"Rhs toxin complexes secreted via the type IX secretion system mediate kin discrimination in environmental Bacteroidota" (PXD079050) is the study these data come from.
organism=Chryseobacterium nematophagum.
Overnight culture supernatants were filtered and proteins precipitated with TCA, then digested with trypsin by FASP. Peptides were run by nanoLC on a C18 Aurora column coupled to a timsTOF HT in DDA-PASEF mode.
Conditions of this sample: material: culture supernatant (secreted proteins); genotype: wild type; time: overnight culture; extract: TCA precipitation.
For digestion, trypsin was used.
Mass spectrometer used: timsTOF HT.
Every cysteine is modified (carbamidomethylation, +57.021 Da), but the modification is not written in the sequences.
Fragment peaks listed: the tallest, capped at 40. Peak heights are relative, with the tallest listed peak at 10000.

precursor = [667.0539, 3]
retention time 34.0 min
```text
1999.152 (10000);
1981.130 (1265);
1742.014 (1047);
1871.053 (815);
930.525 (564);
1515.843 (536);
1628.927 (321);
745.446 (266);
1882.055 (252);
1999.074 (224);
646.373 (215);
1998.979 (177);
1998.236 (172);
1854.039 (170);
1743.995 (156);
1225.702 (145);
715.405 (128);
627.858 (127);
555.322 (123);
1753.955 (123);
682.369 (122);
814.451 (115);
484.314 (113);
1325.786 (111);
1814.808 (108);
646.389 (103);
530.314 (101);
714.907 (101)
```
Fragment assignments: 646.373 y_6 | 745.446 y_7 +V | 930.525 y_9 +GQ | 714.907 y_13(2+) | 1515.843 y_14 +S | 1628.927 y_15 +I | 1742.014 y_16 +I | 1871.053 y_17 +E | 484.314 b_4 | 627.858 b_11(2+) | 1753.955 b_16 | 1854.039 y_17-17 | 555.322 b_10-17(2+) | 1999.152 p | 715.405 y_13(2+) M+1
Ranking:
1. KEIISQLEKGQVLEGTVK (0.99)
Share of listed intensity explained: 83% | Cleavages seen: 9 of 17 | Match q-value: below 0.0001 | Protein: Small ribosomal subunit protein bS1 (D1631_12990, A0A3M7L991) | Residues: 214-231 | Precursor neutral mass: 1998.140 Da